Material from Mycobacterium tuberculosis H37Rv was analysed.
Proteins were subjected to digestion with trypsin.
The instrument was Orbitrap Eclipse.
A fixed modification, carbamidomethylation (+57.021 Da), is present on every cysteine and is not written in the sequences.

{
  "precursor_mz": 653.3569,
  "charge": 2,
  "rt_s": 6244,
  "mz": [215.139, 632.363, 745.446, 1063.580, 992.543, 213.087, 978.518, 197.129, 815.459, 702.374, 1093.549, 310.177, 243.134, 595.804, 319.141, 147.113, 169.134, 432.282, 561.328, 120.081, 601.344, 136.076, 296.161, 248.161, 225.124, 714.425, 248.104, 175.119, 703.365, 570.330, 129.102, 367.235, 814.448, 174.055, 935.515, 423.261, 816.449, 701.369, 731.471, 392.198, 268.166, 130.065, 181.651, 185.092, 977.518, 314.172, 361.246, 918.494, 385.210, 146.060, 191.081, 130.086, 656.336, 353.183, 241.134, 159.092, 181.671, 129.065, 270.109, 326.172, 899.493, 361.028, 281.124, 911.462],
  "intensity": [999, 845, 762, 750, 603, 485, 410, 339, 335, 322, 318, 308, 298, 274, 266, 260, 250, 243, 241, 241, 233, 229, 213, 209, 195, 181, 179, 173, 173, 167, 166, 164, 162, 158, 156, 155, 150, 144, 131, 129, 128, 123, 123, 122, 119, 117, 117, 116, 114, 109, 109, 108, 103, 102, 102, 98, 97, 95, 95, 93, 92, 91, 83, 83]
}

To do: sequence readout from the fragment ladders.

Precursor m/z 653.3569, charge 2+, neutral mass 1304.699 Da.

y series, reading in from the C-terminus, initial value water plus a proton (19.018):
y1 147.113: +128.095 = K
y2 248.161: +101.048 = T
y3 361.246: +113.085 = L/I
y4 432.282: +71.036 = A
y5 561.328: +129.046 = E
y6 632.363: +71.035 = A
y7 745.446: +113.083 = L/I
y8 935.515: +190.069 = W(+3.99)
y9 992.543: +57.028 = G
y10 1063.580: +71.037 = A
Taking the last y ion from MH+ leaves 242.13 = maybe E + L/I, or K + N; order not shown

b series, read from the N-terminus, beginning at a proton (1.007):
b2 243.134: +242.127 = maybe E + L/I, or K + N; order not shown
b3 314.172: +71.038 = A

So far the sequence reads [242.127 Da]AGW[+3.9949]LAEALTK, with masses in place of the unread parts. I and L are not distinguished.

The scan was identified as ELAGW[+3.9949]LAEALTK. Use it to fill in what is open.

The gap of 242.127 is EL, calculated 242.127.
Peptide mass: 1304.698 Da (calculated).

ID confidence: 0.90
Fragment matches: 147.113 is y(1)+ +K, 248.161 is y(2)+ +T, 361.246 is y(3)+ +L, 432.282 is y(4)+ +A, 561.328 is y(5)+ +E, 632.363 is y(6)+ +A, 745.446 is y(7)+ +L, 935.515 is y(8)+ +W[+3.9949], 992.543 is y(9)+ +G, 1063.580 is y(10)+ +A, 243.134 is b(2)+ +EL, 314.172 is b(3)+ +A, 129.102 is y(1)-H2O+, 130.086 is y(1)-NH3+, 918.494 is y(8)-NH3+, 225.124 is b(2)-H2O+, 296.161 is b(3)-H2O+, 353.183 is b(4)-H2O+, 656.336 is b(6)-H2O+, 215.139 is a(2)+, 129.065 is int(AG), 248.104 is int(GW[+3.9949]), 319.141 is int(AGW[+3.9949]), 385.210 is int(LAEA), 159.092 is imm W